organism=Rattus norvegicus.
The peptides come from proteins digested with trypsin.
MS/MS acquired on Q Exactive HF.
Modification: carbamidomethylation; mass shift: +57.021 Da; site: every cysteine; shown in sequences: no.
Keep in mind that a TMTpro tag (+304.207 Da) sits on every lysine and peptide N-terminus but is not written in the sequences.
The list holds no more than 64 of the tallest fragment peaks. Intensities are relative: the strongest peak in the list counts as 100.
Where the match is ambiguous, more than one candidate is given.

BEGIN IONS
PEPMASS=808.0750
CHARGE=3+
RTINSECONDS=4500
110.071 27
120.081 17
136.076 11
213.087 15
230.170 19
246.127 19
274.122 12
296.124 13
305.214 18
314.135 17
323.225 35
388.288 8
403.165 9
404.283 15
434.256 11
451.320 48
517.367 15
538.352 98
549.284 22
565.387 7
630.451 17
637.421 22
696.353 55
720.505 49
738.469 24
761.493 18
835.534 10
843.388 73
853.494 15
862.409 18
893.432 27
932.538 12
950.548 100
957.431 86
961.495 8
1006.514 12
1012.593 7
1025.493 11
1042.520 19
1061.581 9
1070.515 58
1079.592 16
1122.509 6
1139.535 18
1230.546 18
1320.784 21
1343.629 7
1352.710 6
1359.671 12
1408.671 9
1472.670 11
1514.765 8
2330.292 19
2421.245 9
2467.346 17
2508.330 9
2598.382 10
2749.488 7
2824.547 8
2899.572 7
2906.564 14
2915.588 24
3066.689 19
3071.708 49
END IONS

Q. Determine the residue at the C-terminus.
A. Lysine, K.

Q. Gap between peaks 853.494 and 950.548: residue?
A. It works out to 97.054, which fits proline (P) (residue mass 97.053).

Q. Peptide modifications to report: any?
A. Yes, this peptide carries oxidation on M4.

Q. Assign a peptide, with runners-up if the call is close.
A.
1) EDFM[Oxidation]NICIEPDTVSK [confident]

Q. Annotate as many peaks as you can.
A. [(950.548, "y6"), (538.352, "y2"), (957.431, "b5"), (843.388, "b4"), (1070.515, "b6"), (696.353, "b3"), (451.320, "y1"), (893.432, "b5-CH4SO"), (738.469, "y4"), (637.421, "y3"), (549.284, "b2"), (246.127, "int IC-CO"), (1042.520, "a6"), (305.214, "whole tag"), (1230.546, "b7"), (314.135, "int PDT"), (120.081, "immonium F"), (1079.592, "y7"), (213.087, "int PD"), (853.494, "y5"), (296.124, "int PDT-H2O"), (1006.514, "b6-CH4SO"), (932.538, "y6-H2O"), (274.122, "int IC"), (434.256, "b1"), (1472.670, "b9"), (1061.581, "y7-H2O"), (403.165, "int CIE"), (1408.671, "b9-CH4SO"), (1343.629, "b8"), (1352.710, "y9")]